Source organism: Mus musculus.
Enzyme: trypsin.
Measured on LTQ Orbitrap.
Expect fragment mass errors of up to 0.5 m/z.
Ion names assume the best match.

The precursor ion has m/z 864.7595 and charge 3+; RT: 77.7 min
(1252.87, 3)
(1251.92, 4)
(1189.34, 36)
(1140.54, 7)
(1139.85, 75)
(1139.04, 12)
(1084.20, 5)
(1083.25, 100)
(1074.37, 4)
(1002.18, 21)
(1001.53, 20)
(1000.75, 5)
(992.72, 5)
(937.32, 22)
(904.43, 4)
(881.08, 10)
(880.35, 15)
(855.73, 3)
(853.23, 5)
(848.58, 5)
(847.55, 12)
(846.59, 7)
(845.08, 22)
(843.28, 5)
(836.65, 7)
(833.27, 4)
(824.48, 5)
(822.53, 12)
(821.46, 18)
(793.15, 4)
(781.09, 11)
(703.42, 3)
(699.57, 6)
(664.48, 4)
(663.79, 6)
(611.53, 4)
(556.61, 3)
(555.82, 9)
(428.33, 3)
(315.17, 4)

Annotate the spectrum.
y9^2 (555.82); y11^2 (663.79); y12^2 (699.57); y13^2 (781.09); y14^2 (845.08); y15^2 (880.35); y16^2 (937.32); y17^2 (1001.53); y18^2 (1083.25); y19^2 (1139.85); y20^2 (1189.34); y20^3 (793.15); b3 (315.17); b4 (428.33); b7 (833.27); b8 (904.43); b6-17 (703.42)

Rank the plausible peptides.
* TNVLYELAQYASEPSEQEHLHK(+6.02) 0.99

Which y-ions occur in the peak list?
y9, y11, y12, y13, y14, y15, y16, y17, y18, y19 and y20.

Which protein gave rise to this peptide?
NADPH--cytochrome P450 reductase (Por, P37040), residues 383 to 404.

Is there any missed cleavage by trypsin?
Zero missed sites.